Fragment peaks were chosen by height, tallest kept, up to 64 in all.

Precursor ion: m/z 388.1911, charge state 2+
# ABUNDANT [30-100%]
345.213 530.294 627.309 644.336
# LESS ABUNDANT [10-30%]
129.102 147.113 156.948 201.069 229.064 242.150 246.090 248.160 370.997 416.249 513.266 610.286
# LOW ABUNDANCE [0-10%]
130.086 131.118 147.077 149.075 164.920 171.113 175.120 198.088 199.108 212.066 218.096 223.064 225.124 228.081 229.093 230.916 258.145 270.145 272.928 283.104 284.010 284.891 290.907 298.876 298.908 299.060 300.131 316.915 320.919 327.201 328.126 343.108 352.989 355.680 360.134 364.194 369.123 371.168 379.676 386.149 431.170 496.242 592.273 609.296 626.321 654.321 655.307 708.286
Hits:
- MNNAPTK 0.99
Formula: C31H54N10O11S
Calculated monoisotopic mass: 774.3694 Da
Explained intensity: 72%
Stretches of unproven order: none
Peaks accounted for: 129.102: y1-H2O+; 130.086: y1-NH3+; 147.113: y1+; 171.113: internal PT-CO; 199.108: internal PT; 218.096: a2+; 228.081: b2-H2O+; 229.064: b2-NH3+; 229.093: internal NN; 246.090: b2+; 248.160: y2+; 270.145: internal APT; 300.131: internal NNA; 327.201: y3-H2O+; 343.108: b3-NH3+; 345.213: y3+; 360.134: b3+; 379.676: prec-NH3++; 416.249: y4+; 431.170: b4+; 513.266: y5-NH3+; 530.294: y5+; 626.321: y6-H2O+; 627.309: y6-NH3+; 644.336: y6+

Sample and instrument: Material from Homo sapiens was analysed. The proteins had been digested by trypsin. Which fragmentation method? HCD.